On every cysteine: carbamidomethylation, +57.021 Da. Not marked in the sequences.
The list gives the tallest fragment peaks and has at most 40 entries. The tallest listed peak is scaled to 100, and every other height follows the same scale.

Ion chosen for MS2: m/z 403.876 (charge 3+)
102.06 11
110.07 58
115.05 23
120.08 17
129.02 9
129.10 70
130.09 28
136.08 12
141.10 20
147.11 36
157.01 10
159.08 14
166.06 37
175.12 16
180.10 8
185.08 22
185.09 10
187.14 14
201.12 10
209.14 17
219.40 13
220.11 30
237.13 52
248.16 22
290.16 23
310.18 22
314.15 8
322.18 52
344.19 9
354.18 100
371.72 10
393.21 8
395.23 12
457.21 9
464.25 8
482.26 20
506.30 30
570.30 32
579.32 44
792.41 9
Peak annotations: 102.06 imm. E | 120.08 imm. F | 129.10 y_1-H2O | 130.09 y_1-NH3 | 147.11 y_1 | 159.08 b_2 | 248.16 y_2 | 290.16 y_5^2 | 395.23 y_3 | 464.25 y_4-H2O | 482.26 y_4 | 579.32 y_5
Peptide: TGK[+114.0429]TEPSFTK 99%
Formula: C52H84N14O19 | Calculated monoisotopic mass: 1208.6037 Da | Intensity explained: 32% | Species: Homo sapiens | Observed mass: 1208.606 Da | Order not fixed by the main ion series: T1-G2, K3-E5

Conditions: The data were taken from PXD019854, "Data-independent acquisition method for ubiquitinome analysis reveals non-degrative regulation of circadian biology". Sample species: Homo sapiens. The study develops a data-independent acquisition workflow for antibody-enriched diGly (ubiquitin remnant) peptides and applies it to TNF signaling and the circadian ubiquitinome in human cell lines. Enzyme: trypsin. Acquired on Q Exactive with HCD.